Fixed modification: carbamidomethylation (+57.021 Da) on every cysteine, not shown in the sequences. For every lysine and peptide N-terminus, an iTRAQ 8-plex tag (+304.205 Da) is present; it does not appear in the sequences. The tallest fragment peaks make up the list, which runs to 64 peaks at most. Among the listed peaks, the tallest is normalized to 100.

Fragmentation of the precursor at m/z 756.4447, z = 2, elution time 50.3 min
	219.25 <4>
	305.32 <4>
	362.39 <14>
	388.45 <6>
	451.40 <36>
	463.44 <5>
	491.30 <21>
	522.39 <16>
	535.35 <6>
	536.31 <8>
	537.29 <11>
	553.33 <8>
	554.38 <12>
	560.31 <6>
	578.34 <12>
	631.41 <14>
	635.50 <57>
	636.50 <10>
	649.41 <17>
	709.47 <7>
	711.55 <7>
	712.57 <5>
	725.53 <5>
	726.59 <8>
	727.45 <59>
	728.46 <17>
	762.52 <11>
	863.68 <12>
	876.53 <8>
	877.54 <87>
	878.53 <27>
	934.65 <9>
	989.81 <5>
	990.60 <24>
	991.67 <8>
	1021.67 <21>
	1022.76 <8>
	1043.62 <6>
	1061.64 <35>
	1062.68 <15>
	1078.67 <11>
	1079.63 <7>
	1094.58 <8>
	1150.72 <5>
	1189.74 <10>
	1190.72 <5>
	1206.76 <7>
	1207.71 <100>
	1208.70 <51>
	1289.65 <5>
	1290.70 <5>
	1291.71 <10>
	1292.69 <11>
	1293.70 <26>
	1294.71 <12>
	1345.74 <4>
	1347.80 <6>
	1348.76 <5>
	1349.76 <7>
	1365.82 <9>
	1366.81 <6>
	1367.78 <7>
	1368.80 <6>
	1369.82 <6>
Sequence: GESALDLAK
Probability: 99%
Mods: only the fixed ones
Intensity explained: 49%
Cleavages seen: 8 of 8
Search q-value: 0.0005
Order taken from the database: none
Fragment ions: y1 451.40; y2 522.39; y3 635.50; y5 863.68; y6 934.65; y7 1021.67; y8 1150.72; b1 362.39; b2 491.30; b3 578.34; b4 649.41; b5 762.52; b6 877.54; b7 990.60; b8 1061.64; b3-H2O 560.31; b4-H2O 631.41; b8-H2O 1043.62; a2 463.44; y3 13C 636.50; b6 13C 878.53; b7 13C 991.67; y7 13C 1022.76; b8 13C 1062.68

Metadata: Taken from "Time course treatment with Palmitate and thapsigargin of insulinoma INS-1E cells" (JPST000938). The sample was sourced from Rattus rattus. The sample: material: INS-1E insulinoma cells; strain: INS-1E. Proteolysis: trypsin. Acquired on LTQ Orbitrap Velos with CID. The fragment scans are low resolution (about ±0.5 m/z).